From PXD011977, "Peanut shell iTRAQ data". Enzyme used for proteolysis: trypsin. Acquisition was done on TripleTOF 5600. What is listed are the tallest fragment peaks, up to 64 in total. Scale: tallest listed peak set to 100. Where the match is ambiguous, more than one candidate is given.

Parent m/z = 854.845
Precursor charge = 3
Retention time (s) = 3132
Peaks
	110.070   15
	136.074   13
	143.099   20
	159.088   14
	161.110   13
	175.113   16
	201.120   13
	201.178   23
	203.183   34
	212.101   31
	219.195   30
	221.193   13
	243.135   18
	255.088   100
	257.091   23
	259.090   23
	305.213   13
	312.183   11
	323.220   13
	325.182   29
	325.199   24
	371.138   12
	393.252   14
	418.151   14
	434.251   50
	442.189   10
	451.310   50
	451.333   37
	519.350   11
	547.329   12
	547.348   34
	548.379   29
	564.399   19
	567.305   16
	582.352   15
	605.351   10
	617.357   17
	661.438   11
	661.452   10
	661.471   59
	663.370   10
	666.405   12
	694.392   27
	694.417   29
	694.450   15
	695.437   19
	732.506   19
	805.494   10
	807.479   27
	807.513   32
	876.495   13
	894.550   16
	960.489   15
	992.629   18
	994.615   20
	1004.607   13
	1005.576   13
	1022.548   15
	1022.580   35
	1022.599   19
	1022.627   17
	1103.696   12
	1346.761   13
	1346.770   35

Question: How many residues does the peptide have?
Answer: Peptide length = 17 residues.

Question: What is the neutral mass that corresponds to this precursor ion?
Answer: 2561.513 Da. Working: subtract the proton mass 1.00728 from the m/z, then multiply by 3.

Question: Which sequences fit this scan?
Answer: (itraq8)-EIFLSQPNLLELEAPIK(itraq8) 99%

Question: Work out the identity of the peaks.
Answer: {"451.310": "y1", "564.399": "y2", "661.452": "y3", "732.506": "y4", "434.251": "b1", "547.348": "b2", "694.417": "b3", "807.479": "b4", "1022.580": "b6", "1346.761": "b9", "519.350": "a2", "666.405": "a3", "305.213": "intact tag"}

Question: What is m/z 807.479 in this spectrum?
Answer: Ion b4 is the peak at m/z 807.479: the first 4 residues (EIFL), charge 1+.